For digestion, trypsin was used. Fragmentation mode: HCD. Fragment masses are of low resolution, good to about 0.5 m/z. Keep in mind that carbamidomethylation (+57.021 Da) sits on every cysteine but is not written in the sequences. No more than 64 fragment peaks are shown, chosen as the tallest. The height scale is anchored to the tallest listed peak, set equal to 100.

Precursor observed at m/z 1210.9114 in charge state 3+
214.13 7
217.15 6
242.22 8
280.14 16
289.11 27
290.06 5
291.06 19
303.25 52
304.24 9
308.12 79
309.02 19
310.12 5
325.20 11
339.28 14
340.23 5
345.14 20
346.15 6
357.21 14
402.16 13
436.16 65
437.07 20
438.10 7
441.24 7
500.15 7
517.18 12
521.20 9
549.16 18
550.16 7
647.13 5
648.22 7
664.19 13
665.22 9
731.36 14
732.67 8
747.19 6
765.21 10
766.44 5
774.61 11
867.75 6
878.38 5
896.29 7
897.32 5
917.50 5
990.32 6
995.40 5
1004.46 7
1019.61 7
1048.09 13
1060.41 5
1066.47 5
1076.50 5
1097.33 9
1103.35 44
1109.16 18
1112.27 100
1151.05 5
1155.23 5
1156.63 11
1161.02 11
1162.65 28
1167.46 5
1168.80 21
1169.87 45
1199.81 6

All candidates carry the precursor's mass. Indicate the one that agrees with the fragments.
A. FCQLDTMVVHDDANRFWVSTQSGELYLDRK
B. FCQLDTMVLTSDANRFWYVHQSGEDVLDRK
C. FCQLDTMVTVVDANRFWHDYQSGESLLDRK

Option C.

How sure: 99%
Fragment assignments: [(280.14, "a2"), (291.06, "b2-NH3"), (303.25, "y2"), (308.12, "b2"), (436.16, "b3"), (437.07, "b3 M+1"), (521.20, "a4"), (549.16, "b4"), (550.16, "b4 M+1"), (647.13, "b5-NH3"), (664.19, "b5"), (731.36, "y6"), (747.19, "b6-H2O"), (765.21, "b6"), (774.61, "y13 2+"), (878.38, "b7-H2O"), (896.29, "b7"), (897.32, "b7 M+1"), (917.50, "y8"), (995.40, "b8"), (1004.46, "y9"), (1076.50, "y17 2+"), (1168.80, "b19 2+ or y19 2+")]